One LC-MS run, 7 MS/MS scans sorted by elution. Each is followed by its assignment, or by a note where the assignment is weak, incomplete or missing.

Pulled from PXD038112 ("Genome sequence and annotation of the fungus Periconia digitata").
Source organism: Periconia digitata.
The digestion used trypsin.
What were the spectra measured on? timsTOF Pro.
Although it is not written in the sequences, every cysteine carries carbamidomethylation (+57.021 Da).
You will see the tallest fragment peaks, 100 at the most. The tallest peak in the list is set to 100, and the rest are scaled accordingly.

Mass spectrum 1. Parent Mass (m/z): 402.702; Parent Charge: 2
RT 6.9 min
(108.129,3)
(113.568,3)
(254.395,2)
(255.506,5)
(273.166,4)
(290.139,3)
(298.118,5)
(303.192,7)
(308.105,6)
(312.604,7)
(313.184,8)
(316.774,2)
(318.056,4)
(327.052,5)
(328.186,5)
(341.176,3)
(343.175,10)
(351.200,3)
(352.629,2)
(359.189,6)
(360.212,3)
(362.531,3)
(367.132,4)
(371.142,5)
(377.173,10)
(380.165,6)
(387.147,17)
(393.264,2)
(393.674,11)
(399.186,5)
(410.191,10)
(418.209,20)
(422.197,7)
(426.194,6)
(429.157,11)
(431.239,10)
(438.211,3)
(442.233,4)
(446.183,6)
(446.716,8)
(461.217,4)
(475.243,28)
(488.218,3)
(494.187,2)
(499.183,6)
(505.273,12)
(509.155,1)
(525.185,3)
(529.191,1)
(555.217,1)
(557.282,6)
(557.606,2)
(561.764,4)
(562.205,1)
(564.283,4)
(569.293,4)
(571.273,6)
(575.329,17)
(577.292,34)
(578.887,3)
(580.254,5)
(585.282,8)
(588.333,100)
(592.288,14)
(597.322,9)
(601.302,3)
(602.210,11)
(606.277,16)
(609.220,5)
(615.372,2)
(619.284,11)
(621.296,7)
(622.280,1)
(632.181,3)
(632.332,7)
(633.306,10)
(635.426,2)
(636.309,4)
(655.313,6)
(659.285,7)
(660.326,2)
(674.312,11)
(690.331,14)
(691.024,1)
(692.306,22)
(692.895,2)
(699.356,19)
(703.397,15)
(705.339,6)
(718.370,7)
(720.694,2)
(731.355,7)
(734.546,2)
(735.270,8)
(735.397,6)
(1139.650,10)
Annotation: nothing assigned
Interpretation: unknown
Precursor neutral mass: 803.389 Da

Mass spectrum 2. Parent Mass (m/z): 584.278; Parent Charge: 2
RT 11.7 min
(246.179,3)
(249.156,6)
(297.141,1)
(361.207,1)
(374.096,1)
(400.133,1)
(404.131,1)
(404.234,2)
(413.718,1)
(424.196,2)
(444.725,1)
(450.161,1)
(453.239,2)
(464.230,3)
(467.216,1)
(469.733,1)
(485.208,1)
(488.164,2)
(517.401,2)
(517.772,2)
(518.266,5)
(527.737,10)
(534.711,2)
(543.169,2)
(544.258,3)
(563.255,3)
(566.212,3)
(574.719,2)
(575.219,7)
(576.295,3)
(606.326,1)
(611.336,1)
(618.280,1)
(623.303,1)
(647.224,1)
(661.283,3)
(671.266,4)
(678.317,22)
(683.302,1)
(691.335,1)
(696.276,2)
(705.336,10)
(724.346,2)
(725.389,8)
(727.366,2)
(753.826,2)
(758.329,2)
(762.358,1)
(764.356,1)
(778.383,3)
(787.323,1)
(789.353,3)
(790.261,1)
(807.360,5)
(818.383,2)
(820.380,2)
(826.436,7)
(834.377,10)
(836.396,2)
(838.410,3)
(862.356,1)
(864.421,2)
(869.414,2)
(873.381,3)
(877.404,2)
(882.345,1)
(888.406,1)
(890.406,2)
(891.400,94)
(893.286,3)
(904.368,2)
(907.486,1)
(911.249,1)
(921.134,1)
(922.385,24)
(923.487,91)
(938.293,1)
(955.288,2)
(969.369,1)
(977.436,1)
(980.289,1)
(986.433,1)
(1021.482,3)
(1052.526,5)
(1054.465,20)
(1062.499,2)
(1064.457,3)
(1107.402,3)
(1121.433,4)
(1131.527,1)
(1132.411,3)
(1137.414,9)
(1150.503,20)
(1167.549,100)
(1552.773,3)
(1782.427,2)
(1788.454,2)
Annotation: 246.179 y(2), 576.295 y(6), 705.336 y(7), 834.377 y(8), 891.400 y(9), 1054.465 y(10), 527.737 y(10)(2+), 922.385 b(9), 873.381 y(9)-H2O, 661.283 b(6)-H2O, 904.368 b(9)-H2O, 249.156 a(2), 1167.549 p
Interpretation: LYGEESGEGVK
Estimated confidence: probable, 90%
Precursor neutral mass: 1166.541 Da

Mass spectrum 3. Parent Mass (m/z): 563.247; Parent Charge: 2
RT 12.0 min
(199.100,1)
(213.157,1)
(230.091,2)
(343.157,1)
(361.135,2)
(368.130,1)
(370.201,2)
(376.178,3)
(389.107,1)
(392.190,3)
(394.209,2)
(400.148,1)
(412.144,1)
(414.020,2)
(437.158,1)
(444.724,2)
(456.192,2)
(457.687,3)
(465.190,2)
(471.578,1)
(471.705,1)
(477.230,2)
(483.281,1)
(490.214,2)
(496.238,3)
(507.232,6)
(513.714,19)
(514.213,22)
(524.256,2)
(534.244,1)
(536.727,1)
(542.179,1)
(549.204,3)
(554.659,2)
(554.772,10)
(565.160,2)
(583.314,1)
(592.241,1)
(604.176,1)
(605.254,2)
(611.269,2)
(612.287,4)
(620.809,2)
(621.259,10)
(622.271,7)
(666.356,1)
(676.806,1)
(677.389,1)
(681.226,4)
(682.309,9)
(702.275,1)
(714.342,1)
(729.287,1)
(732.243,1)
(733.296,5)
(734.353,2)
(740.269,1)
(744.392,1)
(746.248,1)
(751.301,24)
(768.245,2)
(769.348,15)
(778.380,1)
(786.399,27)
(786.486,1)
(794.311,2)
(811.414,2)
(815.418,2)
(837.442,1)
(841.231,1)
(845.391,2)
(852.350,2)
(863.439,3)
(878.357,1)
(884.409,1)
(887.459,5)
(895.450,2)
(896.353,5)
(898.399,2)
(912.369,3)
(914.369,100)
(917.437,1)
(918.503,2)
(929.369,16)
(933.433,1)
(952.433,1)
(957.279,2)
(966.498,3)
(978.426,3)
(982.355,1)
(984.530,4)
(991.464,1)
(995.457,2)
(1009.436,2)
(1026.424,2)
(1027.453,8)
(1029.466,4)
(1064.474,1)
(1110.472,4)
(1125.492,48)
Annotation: 496.238 y(4), 611.269 y(5), 682.309 y(6), 769.348 y(7), 929.369 y(8), 465.190 y(8)(2+), 1026.424 y(9), 513.714 y(9)(2+), 392.190 y(3)-NH3, 1125.492 p, 514.213 y(9)(2+) 13C
Interpretation: VPCSADSSFR
Estimated confidence: probable, 85%
Alternatives: another sequence or form - outside chance, 15%
Precursor neutral mass: 1124.479 Da

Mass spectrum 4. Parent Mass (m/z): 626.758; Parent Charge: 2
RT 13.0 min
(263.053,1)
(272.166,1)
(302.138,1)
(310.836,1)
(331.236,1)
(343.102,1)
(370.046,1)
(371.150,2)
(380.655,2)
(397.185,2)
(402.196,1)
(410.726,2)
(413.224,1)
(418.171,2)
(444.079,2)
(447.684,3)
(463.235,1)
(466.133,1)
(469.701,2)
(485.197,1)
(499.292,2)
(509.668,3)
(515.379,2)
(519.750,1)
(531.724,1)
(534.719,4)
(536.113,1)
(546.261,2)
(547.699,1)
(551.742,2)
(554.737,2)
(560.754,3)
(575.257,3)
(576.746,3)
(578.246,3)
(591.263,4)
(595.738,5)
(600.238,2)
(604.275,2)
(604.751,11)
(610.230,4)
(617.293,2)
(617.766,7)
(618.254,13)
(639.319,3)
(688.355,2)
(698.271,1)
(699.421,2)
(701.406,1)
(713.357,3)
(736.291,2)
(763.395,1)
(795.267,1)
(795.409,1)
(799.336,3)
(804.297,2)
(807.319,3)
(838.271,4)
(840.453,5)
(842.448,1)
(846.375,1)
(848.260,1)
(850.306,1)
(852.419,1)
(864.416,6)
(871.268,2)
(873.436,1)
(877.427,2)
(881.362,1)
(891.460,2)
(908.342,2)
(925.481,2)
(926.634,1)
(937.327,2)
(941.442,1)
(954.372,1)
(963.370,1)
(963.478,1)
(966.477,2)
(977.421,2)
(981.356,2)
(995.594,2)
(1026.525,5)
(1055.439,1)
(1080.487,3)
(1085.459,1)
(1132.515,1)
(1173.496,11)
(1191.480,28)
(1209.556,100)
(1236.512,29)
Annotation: nothing assigned
Interpretation: unidentified
Precursor neutral mass: 1251.501 Da

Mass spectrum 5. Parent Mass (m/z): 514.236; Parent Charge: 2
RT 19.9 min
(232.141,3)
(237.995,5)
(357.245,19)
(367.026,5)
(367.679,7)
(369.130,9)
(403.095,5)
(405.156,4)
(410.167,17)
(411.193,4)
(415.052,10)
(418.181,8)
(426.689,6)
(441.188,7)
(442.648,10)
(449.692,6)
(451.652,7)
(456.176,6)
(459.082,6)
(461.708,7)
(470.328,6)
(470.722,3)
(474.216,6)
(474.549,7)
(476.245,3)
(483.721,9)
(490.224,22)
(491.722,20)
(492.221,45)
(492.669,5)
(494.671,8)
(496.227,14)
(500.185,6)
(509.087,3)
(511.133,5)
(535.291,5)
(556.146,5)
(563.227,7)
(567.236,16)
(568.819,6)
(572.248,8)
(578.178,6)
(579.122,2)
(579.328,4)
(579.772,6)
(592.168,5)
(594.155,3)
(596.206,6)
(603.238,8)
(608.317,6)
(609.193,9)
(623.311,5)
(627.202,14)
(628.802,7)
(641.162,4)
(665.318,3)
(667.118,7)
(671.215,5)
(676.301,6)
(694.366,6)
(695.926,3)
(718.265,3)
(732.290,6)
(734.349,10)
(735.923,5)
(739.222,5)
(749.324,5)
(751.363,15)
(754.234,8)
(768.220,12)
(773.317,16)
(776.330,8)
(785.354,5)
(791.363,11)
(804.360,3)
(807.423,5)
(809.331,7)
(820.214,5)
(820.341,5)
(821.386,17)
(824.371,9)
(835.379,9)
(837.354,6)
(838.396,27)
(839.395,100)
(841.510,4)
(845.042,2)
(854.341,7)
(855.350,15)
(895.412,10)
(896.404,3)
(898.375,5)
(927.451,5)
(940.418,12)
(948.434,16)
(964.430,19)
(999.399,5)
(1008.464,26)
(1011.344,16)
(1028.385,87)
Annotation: nothing assigned
Interpretation: not identified
Precursor neutral mass: 1026.457 Da

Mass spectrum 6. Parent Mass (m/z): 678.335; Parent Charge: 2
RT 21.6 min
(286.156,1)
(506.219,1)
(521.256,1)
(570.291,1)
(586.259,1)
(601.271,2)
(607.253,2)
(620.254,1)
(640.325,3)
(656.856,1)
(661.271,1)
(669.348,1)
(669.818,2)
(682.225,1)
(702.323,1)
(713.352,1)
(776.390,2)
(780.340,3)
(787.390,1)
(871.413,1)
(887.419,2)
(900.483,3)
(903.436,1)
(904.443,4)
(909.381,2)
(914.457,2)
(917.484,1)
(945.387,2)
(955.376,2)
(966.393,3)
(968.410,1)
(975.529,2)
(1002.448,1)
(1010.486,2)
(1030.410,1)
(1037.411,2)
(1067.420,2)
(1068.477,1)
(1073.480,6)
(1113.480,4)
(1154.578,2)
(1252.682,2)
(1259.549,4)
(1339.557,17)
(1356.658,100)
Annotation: 776.390 y(6), 904.443 y(7), 521.256 y(8)(2+), 1154.578 y(9), 955.376 b(8), 1068.477 b(9), 887.419 y(7)-NH3, 669.818 p-NH3(2+)
Interpretation: SNLHQEMDLLR
Estimated confidence: probable, 90%
Precursor neutral mass: 1354.655 Da

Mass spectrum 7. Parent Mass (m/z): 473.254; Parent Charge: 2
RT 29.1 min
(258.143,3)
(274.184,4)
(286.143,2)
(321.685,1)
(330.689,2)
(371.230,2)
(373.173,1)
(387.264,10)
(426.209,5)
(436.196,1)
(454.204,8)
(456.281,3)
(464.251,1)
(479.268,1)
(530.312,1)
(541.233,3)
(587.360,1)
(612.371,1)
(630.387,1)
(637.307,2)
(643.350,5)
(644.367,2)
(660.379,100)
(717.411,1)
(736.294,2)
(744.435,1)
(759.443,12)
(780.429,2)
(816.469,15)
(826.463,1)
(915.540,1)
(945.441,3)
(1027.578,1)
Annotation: 274.184 y(2), 387.264 y(3), 660.379 y(5), 330.689 y(5)(2+), 759.443 y(6), 816.469 y(7), 286.143 b(3), 456.281 y(4)-H2O, 643.350 y(5)-NH3, 321.685 y(5)-H2O(2+), 371.230 y(6)-H2O(2+), 454.204 b(4)-H2O, 541.233 b(5)-H2O, 258.143 a(3), 464.251 p-H2O(2+)
Interpretation: EGVWSIVR
Estimated confidence: probable, 90%
Precursor neutral mass: 944.493 Da